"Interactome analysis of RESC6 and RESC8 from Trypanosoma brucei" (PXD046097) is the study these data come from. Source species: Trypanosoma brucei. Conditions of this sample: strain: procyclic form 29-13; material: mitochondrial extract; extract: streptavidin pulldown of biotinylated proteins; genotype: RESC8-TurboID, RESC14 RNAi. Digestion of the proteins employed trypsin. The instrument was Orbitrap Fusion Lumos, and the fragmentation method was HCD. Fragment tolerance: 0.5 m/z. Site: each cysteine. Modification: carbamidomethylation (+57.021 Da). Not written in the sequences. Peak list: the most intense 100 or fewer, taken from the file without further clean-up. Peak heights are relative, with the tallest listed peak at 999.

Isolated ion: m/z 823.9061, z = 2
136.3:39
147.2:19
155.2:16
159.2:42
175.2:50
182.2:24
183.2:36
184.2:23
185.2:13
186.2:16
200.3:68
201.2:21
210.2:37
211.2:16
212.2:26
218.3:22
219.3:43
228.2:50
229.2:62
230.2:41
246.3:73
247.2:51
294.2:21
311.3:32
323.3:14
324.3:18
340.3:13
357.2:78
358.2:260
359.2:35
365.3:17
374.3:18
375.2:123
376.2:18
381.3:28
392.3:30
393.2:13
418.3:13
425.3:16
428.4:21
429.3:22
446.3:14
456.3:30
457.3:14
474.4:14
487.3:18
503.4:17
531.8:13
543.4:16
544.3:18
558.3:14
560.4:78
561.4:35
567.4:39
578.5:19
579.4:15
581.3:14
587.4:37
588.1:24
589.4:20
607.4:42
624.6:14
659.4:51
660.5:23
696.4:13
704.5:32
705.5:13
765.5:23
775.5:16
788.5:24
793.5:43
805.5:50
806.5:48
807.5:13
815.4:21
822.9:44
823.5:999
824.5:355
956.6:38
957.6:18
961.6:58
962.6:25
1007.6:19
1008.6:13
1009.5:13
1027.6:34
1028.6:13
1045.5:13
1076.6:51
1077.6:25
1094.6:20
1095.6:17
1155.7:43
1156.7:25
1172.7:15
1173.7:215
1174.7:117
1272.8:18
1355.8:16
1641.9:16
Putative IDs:
1. QVM(+15.99)VPN(+0.98)GVTHWYAK [90%]
Modified residues: oxidation on M3 and deamidation on N6
Molecular formula: C75H111N19O21S
Error: +3.3 ppm
Cleavages seen: 11 of 13
Protein: Acetyl-CoA carboxylase, putative (Tb08.10K10.720, Q57YR7)
Organism: Trypanosoma brucei
Order not fixed by the main ion series: Q1-V2, G7-V8
Ions assigned:
immonium Y: 136.3
y1: 147.2
immonium W: 159.2
b2-H2O: 210.2
y2: 218.3
b2: 228.2
b3-H2O: 357.2
b3-NH3: 358.2
b3-NH3 iso1: 359.2
b3: 375.2
b3 iso1: 376.2
y3: 381.3
a4: 446.3
b4-H2O: 456.3
b4: 474.4
a5: 543.4
y4: 567.4
y10 2+: 587.4
y5: 704.5
y5 iso1: 705.5
y6-NH3: 788.5
y6: 805.5
y8: 961.6
y8 iso1: 962.6
y9: 1076.6
y9 iso1: 1077.6
y10-H2O: 1155.7
y10: 1173.7
y10 iso1: 1174.7
y11: 1272.8